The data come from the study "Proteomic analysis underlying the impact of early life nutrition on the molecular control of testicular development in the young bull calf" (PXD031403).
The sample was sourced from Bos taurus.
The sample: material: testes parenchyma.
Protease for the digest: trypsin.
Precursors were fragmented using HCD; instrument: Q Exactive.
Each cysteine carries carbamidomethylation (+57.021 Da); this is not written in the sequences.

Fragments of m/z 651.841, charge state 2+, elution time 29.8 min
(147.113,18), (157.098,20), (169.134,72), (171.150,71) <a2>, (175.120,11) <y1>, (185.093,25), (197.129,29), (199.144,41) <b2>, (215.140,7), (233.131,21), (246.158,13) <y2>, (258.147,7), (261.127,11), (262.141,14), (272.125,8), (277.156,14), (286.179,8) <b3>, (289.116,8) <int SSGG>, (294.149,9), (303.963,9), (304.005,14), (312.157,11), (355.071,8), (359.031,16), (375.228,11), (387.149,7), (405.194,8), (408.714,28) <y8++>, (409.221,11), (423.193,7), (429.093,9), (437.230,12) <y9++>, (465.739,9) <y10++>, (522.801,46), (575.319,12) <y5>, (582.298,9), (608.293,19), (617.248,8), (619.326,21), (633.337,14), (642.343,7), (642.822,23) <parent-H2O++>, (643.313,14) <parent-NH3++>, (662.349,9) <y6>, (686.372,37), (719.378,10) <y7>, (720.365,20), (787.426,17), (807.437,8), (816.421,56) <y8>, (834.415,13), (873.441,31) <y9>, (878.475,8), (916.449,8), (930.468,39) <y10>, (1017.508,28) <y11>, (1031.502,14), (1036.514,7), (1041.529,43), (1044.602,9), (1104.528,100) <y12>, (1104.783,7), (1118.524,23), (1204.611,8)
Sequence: VVSSGGPGSSLEAR, fairly high, 90%
Modified residues: none
Chemical formula: C53H91N17O21
Monoisotopic mass: 1301.6575 Da
Explained intensity: 42%
Backbone bonds with an ion: 10 of 13
Probably mixed in: SPSDETPALEEK [z=2] - y1 147.11, b2 185.09, b3 272.13, b6 617.25, y6 686.37, y7 787.43, y9 1031.50, y10 1118.52